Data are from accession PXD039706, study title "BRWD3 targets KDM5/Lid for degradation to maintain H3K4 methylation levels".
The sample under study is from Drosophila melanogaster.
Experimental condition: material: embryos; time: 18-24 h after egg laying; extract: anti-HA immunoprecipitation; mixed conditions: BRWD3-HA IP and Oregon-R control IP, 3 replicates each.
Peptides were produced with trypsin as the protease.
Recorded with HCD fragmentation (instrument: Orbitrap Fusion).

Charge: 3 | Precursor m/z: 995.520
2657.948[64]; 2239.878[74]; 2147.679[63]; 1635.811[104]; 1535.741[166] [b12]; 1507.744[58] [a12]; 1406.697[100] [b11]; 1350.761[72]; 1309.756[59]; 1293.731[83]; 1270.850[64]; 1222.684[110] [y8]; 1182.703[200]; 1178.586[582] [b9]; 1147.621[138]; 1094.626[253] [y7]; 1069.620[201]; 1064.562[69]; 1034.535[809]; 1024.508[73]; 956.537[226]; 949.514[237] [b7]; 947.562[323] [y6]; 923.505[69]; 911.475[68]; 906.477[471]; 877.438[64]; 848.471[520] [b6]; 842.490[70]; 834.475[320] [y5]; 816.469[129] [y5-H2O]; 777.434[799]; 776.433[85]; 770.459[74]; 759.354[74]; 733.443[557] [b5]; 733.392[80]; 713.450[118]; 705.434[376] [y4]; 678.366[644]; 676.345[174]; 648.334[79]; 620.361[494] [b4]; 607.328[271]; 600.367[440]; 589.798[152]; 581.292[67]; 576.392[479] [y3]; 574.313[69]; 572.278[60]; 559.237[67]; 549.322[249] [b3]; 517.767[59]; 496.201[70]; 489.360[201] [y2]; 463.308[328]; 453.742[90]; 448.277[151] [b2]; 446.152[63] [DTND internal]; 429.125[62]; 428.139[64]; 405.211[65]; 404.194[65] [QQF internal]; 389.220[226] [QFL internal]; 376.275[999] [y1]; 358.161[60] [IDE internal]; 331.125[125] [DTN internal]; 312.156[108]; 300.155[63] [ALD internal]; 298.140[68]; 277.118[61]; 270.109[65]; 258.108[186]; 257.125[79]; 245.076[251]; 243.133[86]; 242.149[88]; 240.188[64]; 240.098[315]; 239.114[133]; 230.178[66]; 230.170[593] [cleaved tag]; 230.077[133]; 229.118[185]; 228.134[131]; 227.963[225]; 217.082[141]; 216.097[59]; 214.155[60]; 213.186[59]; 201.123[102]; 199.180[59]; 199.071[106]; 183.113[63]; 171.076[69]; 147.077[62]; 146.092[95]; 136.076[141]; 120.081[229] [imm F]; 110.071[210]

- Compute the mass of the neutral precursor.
  (m/z − 1.00728) × 3 = 2983.538 Da.

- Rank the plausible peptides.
  (tmt)-FATALDTNDIDEVQQFLEESIK(tmt)
Estimated confidence: 0.99

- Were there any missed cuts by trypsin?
  None were missed.

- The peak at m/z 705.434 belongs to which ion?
  At m/z 705.434: y4, corresponding to the last 4 residues (ESIK), charge 1+.

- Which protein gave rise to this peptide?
  DNA ligase 1 (DNAlig1, Q9W1H4), residues 522 to 543.

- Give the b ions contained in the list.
  b2, b3, b4, b5, b6, b7, b9, b11 and b12.